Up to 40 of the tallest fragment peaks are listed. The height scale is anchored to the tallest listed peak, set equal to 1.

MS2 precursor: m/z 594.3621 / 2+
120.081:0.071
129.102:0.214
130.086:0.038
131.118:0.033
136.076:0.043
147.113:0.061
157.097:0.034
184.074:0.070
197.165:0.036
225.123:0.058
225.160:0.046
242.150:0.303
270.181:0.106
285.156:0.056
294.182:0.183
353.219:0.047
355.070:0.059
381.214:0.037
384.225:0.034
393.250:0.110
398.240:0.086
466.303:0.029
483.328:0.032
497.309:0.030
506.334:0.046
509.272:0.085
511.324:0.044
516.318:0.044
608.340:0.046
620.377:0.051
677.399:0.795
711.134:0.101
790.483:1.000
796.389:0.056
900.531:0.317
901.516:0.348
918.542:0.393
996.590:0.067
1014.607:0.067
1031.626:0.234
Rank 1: GVLQLGNIVFK (confidence 0.99)
Modified residues: none; Calculated mass: 1186.7074 Da; Precursor error: +1.9 ppm; Explained intensity: 80%; Bonds covered: 9 of 10; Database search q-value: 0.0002; Order not fixed by the main ion series: G1-V2
Peak annotations:
- imm. F, 120.081
- a2, 129.102
- y1-NH3, 130.086
- y1, 147.113
- b2, 157.097
- internal LQ, 242.150
- b3, 270.181
- internal LGN, 285.156
- y2, 294.182
- b4-NH3, 381.214
- internal GNIV, 384.225
- y3, 393.250
- b4, 398.240
- a5, 483.328
- y4, 506.334
- b5, 511.324
- y9²⁺, 516.318
- y5, 620.377
- y6, 677.399
- y7, 790.483
- y8-NH3, 901.516
- y8, 918.542
- y9-NH3, 1014.607
- y9, 1031.626

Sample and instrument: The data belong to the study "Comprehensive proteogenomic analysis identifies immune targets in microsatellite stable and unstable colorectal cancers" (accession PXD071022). Organism: Homo sapiens. Experimental condition: material: primary tumor tissue (colon); clinical group: gastrointestinal stromal tumor; extract: HLA class I peptides (W6/32 immunoprecipitation). No protease step here; the peptides were measured undigested. The experiment used Orbitrap Ascend as its mass spectrometer.